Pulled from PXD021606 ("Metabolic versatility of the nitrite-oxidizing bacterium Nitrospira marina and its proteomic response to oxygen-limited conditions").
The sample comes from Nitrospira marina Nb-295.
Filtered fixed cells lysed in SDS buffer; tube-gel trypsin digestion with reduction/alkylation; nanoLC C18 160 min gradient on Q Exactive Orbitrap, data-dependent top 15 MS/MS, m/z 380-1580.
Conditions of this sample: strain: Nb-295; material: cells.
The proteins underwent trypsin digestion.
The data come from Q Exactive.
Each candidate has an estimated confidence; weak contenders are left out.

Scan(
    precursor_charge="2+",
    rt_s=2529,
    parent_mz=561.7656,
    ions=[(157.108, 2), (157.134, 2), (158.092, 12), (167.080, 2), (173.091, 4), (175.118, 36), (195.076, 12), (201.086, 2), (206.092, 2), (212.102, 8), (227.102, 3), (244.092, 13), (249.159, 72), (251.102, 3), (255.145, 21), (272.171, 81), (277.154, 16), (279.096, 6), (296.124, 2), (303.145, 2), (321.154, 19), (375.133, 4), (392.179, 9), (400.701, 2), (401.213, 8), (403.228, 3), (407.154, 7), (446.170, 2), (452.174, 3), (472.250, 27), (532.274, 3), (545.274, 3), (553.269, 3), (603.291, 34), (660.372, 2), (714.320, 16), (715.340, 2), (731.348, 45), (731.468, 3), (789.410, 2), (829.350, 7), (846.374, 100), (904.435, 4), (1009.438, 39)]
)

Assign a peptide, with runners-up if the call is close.
1. IYDQMAEPR (prob. 0.99)

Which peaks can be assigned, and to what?
157.108 y1-H2O, 158.092 y1-NH3, 173.091 internal-AE-CO, 175.118 y1, 201.086 internal-AE, 227.102 internal-EP, 244.092 internal-DQ, 249.159 a2, 251.102 internal-YD-CO, 255.145 y2-NH3, 272.171 y2, 277.154 b2, 279.096 internal-YD, 375.133 internal-DQM, 392.179 b3, 401.213 y3, 407.154 internal-YDQ, 446.170 internal-DQMA, 472.250 y4, 603.291 y5, 714.320 y6-NH3, 731.348 y6, 829.350 y7-NH3, 846.374 y7, 1009.438 y8

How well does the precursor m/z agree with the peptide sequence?
Theoretical m/z = 561.7660, thus error = -0.8 ppm.

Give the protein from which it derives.
NADH-quinone oxidoreductase subunit B (nuoB, A0ABM8QJI0, Nitrospira defluvii), residues 88 to 96.

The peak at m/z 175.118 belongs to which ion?
The peak at m/z 175.118 is assigned to y1, which represents the last residue (R), charge 1+.